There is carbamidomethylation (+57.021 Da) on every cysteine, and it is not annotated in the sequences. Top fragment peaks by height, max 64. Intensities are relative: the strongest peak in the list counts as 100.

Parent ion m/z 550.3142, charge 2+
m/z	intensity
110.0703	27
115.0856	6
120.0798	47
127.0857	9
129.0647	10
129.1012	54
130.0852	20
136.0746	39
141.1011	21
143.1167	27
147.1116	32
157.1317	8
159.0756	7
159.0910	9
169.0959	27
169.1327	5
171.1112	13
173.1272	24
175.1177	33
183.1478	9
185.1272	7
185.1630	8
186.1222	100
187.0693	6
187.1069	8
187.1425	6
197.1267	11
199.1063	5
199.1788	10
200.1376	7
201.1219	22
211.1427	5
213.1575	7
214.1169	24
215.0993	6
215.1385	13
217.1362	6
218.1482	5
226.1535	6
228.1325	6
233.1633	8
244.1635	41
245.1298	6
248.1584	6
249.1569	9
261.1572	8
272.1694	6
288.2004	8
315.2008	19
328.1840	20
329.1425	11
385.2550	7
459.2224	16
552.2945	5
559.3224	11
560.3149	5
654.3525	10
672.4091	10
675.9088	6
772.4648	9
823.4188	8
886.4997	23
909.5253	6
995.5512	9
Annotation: 147.1116 y1 | 244.1635 y2 | 315.2008 y3 | 559.3224 y5 | 672.4091 y6 | 886.4997 y8 | 214.1169 b2 | 329.1425 b3 | 129.1012 y1-H2O | 130.0852 y1-NH3 | 226.1535 y2-H2O | 186.1222 a2 | 328.1840 int(DVI) | 459.2224 int(DVIM)
Candidate: NVDVIMIAPK
Reliability: 0.99
Modified residues: none; Formula: C49H86N12O14S; Precursor mass error: +2.8 ppm; Intensity explained: 40%; Backbone bonds with an ion: 7 of 9; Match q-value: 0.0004

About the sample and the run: Sample conditions: organism: human gut metagenome; material: feces (ex vivo cultured gut microbiota). Digest: trypsin. Fragmentation was carried out by HCD, with Orbitrap Exploris 480 as the instrument.